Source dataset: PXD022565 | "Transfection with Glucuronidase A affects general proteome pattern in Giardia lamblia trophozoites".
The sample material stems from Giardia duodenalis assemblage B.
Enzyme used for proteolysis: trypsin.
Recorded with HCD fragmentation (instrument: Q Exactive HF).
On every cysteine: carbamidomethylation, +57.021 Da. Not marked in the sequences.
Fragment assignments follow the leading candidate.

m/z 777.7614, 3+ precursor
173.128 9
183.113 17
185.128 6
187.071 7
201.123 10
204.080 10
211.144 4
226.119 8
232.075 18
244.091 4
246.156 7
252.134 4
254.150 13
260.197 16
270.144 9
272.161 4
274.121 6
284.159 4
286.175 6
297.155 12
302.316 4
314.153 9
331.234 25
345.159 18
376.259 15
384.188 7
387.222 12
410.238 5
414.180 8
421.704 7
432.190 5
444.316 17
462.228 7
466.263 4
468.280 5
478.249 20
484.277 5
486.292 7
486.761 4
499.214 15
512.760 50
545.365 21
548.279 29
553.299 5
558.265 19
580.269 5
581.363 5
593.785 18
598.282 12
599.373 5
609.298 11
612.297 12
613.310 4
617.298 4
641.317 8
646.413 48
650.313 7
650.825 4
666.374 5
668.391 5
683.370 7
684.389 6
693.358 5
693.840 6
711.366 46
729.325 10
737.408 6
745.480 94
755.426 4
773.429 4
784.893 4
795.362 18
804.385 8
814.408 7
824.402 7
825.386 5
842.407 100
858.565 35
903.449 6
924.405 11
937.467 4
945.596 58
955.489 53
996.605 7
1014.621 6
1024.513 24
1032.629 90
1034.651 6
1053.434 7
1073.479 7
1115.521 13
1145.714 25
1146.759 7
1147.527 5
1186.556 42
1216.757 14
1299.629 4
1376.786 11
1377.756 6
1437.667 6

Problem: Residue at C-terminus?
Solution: Lysine, written K.

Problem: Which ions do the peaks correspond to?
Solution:
* 173.128 = int. LS-CO
* 183.113 = int. LS-H2O
* 185.128 = int. AL
* 201.123 = int. LS
* 204.080 = int. CA-CO
* 211.144 = b2+
* 226.119 = int. PQ
* 232.075 = int. CA
* 254.150 = int. ALS-H2O
* 260.197 = y2+
* 272.161 = int. ALS
* 274.121 = int. IC
* 286.175 = int. TLA
* 297.155 = int. PQA
* 331.234 = y3+
* 345.159 = int. ICA
* 384.188 = int. PQAS
* 387.222 = int. SSIV
* 410.238 = b4+
* 432.190 = int. CALS
* 444.316 = y4+
* 499.214 = int. PQASD
* 545.365 = y5+
* 598.282 = int. PQASDV
* 612.297 = b6+
* 646.413 = y6+
* 683.370 = a7+
* 693.358 = b7-H2O+
* 711.366 = b7+
* 745.480 = y7+
* 814.408 = a8+
* 824.402 = b8-H2O+
* 825.386 = b8-NH3+
* 842.407 = b8+
* 858.565 = y8+
* 945.596 = y9+
* 955.489 = b9+
* 1014.621 = y10-H2O+
* 1032.629 = y10+
* 1115.521 = b10+
* 1145.714 = y11+
* 1186.556 = b11+
* 1216.757 = y12+
* 1376.786 = y13+

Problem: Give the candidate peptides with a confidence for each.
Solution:
1. LPQASDVMICALSSIVTTLALK [fairly high]
2. PLQASDVMICALSSIVTTLALK [very low]

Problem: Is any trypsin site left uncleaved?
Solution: No.

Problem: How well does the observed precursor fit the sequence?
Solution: Theoretical m/z 777.7603; mass error +1.5 ppm.

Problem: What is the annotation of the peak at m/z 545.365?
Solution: Ion: y5+. m/z: 545.365. Corresponds to the last 5 residues (TLALK), charge 1+.